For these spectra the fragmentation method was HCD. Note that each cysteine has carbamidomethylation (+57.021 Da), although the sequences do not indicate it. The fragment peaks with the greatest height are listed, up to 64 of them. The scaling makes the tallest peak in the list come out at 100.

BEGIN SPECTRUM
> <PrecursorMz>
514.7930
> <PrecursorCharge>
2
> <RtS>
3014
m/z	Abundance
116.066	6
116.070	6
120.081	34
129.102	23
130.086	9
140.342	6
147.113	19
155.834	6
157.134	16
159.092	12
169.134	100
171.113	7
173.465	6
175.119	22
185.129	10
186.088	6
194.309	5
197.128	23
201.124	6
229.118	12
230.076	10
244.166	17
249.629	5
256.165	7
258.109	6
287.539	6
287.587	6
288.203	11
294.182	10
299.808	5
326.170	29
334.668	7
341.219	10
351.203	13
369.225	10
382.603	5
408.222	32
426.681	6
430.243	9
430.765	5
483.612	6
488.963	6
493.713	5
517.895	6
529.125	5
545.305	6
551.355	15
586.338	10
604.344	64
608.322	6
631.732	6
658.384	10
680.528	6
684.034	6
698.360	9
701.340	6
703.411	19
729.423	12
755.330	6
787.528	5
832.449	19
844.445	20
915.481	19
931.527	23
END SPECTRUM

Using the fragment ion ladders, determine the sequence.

The precursor sits at m/z 514.7930 with charge 2+, so the neutral mass is 1027.571 Da.

y series, read from the C-terminus, starting from water plus a proton (19.018):
y1 147.113: +128.095 = K
y2 294.182: +147.069 = F
y3 351.203: +57.021 = G
y4 408.222: +57.019 = G
y6 604.344: +196.122 = tentatively P + V, order unknown
y7 703.411: +99.067 = V
y8 832.449: +129.038 = E
y9 931.527: +99.078 = V
From the end of the y ladder to the whole peptide (MH+): 97.05 = P

b ladder from the N-terminus, baseline proton = 1.007:
b2 197.128: +196.121 = tentatively P + V, order unknown
b3 326.170: +129.042 = E

Sequence with mass gaps: PVEV{196.122}GGFK.

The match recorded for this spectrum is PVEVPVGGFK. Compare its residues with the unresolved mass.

PV accounts for the 196.122 gap (calc. 196.121).
Whole peptide: calculated 1027.570 Da, measured 1027.571.

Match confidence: confident
Peak assignments: 120.08 [Imm-F]; 129.10 [y1-H2O]; 130.09 [y1-NH3]; 147.11 [y1]; 169.13 [a2]; 197.13 [b2]; 201.12 [int(VE-CO)]; 229.12 [int(VE)]; 294.18 [y2]; 326.17 [b3]; 351.20 [y3]; 408.22 [y4]; 604.34 [y6]; 703.41 [y7]; 832.45 [y8]; 931.53 [y9]